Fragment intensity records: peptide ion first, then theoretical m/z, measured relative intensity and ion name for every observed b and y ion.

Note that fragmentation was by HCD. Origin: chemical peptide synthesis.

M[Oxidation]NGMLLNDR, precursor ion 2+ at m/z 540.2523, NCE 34
175.119 55 y1
262.086 35 b2
290.146 9 y2
315.682 2 y5++
319.107 30 b3
404.189 49 y3
450.148 5 b4
466.735 1 y8++
517.273 100 y4
563.232 1 b5
630.357 91 y5
761.397 37 y6
818.419 87 y7
932.462 28 y8

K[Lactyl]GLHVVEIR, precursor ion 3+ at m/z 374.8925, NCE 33
175.119 81 y1
254.648 10 b4++
258.145 21 b2
288.203 85 y2
304.182 2 b5++
371.229 49 b3
376.724 31 y6++
417.246 39 y3
461.777 5 y8++
508.288 33 b4
516.314 100 y4
607.356 5 b5
615.382 60 y5
752.441 12 y6

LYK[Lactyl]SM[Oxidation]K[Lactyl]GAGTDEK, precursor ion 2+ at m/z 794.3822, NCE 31
147.113 28 y1
276.155 38 y2
277.155 25 b2
391.182 12 y3
477.271 67 b3
492.230 19 y4
520.260 6 b8++
549.251 76 y5
564.303 11 b4
620.289 12 y6
656.308 17 y11++
656.808 9 b11++
677.310 76 y7
711.338 1 b5
737.840 7 y12++
877.426 36 y8
1024.462 34 y9
1039.513 11 b8
1111.494 100 y10
1311.610 25 y11
1312.609 15 b11
1474.673 5 y12

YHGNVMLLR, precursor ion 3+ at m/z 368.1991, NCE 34
175.119 78 y1
201.147 1 y3++
288.203 39 y2
301.130 61 b2
358.151 22 b3
401.287 100 y3
408.197 10 b7++
472.194 36 b4
532.328 21 y4
571.262 21 b5

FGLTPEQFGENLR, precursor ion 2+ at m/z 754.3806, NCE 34
175.119 7 y1
205.097 16 b2
288.203 3 y2
318.181 11 b3
402.246 5 y3
419.229 8 b4
531.289 2 y4
545.270 11 y9++
588.310 14 y5
595.794 3 y10++
735.378 17 y6
863.437 17 y7
992.480 12 y8
1089.532 100 y9
1190.580 10 y10
1303.664 1 y11
1360.686 1 y12

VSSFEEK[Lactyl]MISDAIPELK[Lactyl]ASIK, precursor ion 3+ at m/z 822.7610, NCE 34
147.113 8 y1
187.108 3 b2
347.229 5 y3
418.266 8 y4
440.208 2 b7++
479.284 41 y8++
550.251 4 b5
618.382 10 y5
731.466 17 y6
860.509 9 y7
879.409 16 b7
957.562 100 y8
1010.450 16 b8
1070.646 6 y9
1123.534 6 b9
1325.593 3 b11
1343.742 3 y12
1396.630 4 b12